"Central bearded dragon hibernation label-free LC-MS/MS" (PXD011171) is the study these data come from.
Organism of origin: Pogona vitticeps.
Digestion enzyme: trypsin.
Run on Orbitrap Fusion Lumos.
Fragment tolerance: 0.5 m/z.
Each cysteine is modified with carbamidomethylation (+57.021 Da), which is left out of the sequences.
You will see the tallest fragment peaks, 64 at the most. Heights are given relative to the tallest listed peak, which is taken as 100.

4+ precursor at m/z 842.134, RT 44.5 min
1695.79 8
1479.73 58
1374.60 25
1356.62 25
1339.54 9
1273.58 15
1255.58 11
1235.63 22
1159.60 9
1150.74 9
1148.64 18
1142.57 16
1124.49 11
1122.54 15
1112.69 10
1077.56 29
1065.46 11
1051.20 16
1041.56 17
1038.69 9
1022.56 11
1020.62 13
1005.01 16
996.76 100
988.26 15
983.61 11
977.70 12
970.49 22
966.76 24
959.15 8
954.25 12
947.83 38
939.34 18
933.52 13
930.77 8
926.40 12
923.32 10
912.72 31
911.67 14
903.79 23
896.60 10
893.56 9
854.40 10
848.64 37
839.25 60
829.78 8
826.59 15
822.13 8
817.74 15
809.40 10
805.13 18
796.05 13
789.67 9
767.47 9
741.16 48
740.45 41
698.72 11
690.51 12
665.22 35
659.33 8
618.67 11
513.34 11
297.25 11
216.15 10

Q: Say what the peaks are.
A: y5 = 690.51; y7 = 933.52; y8 = 1020.62; y9 = 1077.56; y10 = 1148.64; y11 = 1235.63; y13 = 1479.73; y13^2 = 740.45; y15 = 1695.79; y15^2 = 848.64; y16^2 = 912.72; y17^2 = 947.83; y18^2 = 996.76; y19^3 = 698.72; y20^2 = 1112.69; y24^2 = 1339.54; y29^3 = 1051.20; b2 = 216.15; b10 = 1041.56; b11 = 1142.57; b12 = 1273.58; b13 = 1374.60; b8-NH3 = 809.40; b11-H2O = 1124.49; b12-H2O = 1255.58; b13-H2O = 1356.62; y14^2 or y22^3 = 805.13; b19-H2O^2 or y27^3 = 983.61

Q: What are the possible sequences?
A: TNSDSALHQSTMTPAQSEPFSAGSQDMQQKR
Est. probability: 99%

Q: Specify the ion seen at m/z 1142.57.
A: m/z 1142.57, ion b11, the first 11 residues (TNSDSALHQST), charge 1+.

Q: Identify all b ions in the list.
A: b2, b10, b11, b12 and b13.